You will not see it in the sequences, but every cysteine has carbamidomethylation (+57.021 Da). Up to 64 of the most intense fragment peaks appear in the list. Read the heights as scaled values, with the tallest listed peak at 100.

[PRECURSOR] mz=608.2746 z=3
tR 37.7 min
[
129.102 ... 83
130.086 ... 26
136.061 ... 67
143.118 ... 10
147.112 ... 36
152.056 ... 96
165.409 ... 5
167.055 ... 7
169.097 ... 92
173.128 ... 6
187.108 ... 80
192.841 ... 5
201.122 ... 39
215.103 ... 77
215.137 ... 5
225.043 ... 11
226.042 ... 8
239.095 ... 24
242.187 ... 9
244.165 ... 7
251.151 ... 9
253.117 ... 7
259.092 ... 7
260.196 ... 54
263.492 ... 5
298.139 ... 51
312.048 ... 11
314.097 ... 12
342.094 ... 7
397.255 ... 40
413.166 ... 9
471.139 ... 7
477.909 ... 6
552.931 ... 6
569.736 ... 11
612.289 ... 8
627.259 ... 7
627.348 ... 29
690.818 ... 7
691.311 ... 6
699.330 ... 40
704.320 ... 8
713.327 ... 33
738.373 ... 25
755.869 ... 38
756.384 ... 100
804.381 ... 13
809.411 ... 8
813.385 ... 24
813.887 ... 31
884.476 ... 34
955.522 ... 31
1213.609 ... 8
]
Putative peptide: VDLS(ph)DEEAKETEHLK
Confidence: almost certain
PTMs: phosphorylation on S4 | Elemental formula: C73H120N19O33P | Error: -0.8 ppm | From protein: DNA polymerase delta subunit 3 (Pold3, Q9EQ28) | Species: Mus musculus | Order not fixed by the main ion series: V1-D2, L3-D5, T11-E12
Annotation: {"129.102": "y1-H2O", "130.086": "y1-NH3", "147.112": "y1", "187.108": "a2", "215.103": "b2", "242.187": "y2-H2O", "251.151": "int HL", "259.092": "int EE", "260.196": "y2", "397.255": "y3", "627.348": "y5", "699.330": "y12-H3PO4++", "738.373": "y6-H2O", "755.869": "y13-H3PO4++", "756.384": "y6", "813.385": "y14-H3PO4++", "813.887": "y14-H3PO4++ 13C", "884.476": "y7", "955.522": "y8", "1213.609": "y10"}

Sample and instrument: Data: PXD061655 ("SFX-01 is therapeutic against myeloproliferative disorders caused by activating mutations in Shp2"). Derived from Mus musculus. Sample details: material: CD11b+ myeloid bone marrow cells; genotype: Ptpn11 D61G heterozygous; time: 2 h; medium: serum-free medium; extract: TiO2-enriched phosphopeptides. Digestion enzyme: trypsin. Instrument: Q Exactive.